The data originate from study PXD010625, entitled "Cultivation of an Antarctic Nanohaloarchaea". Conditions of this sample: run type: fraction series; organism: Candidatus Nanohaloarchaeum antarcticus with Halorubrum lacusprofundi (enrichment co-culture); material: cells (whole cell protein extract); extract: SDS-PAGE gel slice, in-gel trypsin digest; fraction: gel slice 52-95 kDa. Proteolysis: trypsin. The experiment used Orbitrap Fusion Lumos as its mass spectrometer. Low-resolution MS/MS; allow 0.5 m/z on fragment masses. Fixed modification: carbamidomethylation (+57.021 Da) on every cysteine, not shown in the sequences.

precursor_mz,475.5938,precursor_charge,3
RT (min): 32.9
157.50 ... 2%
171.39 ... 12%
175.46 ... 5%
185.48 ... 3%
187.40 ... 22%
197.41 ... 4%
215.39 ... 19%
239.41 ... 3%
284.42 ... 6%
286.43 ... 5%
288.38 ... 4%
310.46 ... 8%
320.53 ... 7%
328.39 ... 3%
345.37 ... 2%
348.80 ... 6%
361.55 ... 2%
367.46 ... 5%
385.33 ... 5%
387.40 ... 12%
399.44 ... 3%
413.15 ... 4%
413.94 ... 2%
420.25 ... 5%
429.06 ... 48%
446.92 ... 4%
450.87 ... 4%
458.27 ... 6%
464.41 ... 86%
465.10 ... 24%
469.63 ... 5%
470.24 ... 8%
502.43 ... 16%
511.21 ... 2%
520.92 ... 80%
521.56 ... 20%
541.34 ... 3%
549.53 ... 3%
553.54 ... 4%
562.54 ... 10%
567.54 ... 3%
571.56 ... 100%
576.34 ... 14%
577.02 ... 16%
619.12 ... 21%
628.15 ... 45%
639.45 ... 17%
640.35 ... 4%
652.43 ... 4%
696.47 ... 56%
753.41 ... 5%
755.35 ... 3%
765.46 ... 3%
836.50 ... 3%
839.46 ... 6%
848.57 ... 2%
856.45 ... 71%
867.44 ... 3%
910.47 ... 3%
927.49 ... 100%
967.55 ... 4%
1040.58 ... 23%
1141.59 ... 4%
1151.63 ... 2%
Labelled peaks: 171.39 is b2 | 284.42 is b3 | 288.38 is y2 | 348.80 is y6++ | 385.33 is b4 | 387.40 is y3 | 429.06 is y7++ | 464.41 is y8++ | 502.43 is y4 | 520.92 is y9++ | 562.54 is y10-H2O++ | 571.56 is y10++ | 619.12 is y11-H2O++ | 628.15 is y11++ | 639.45 is y5 | 640.35 is y5 M+1 | 696.47 is y6 | 839.46 is y7-NH3 | 856.45 is y7 | 910.47 is y8-NH3 | 927.49 is y8 | 1040.58 is y9 | 1141.59 is y10
Peptide: GLLTLACGHDVLR
Probability: 99%
Mods: only the fixed ones; Molecular formula: C61H105N19O18S; Precursor error: -0.7 ppm; Observed mass: 1423.760 Da